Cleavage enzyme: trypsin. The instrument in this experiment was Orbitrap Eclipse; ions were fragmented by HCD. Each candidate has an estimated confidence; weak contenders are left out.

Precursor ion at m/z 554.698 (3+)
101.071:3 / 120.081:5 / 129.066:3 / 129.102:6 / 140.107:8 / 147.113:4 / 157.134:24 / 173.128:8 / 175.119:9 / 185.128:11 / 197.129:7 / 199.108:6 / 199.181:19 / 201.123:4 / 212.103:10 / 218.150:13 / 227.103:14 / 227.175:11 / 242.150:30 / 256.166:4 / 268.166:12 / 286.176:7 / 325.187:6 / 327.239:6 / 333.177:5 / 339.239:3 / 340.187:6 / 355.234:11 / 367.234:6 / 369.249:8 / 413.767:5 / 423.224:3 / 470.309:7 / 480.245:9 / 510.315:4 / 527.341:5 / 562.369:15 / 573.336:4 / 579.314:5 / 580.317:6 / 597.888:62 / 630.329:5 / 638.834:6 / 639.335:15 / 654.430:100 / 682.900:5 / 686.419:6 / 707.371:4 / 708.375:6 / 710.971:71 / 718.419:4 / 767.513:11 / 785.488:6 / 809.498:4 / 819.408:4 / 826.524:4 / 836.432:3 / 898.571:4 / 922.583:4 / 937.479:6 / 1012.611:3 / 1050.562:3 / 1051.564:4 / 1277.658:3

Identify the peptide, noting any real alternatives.
GAIILAK(prop)LSIVPVRR (confidence 90%)

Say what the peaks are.
175.12	y1
527.34	y4
826.52	y7
413.77	y7(2+)
470.31	y8(2+)
562.37	y9(2+)
597.89	y10(2+)
654.43	y11(2+)
710.97	y12(2+)
767.51	y13(2+)
129.07	b2
242.15	b3
355.23	b4
510.32	y4-NH3
809.50	y7-NH3
922.58	y8-NH3
101.07	a2
327.24	a4
157.13	AI-CO internal
173.13	LS-CO internal
185.13	AI internal
197.13	VP internal
199.18	II-CO internal
201.12	LS internal
227.18	II internal
256.17	AK(prop) internal
369.25	LAK(prop) internal

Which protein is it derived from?
Small ribosomal subunit protein uS5 (RPS2, P15880, Homo sapiens), residues 153 to 167.

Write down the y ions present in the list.
y1, y4, y7, y8, y9, y10, y11, y12 and y13.

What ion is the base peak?
m/z 654.430 is labelled y11(2+), which refers to the last 11 residues (LAKLSIVPVRR), charge 2+.

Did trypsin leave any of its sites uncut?
1 in total, after R14.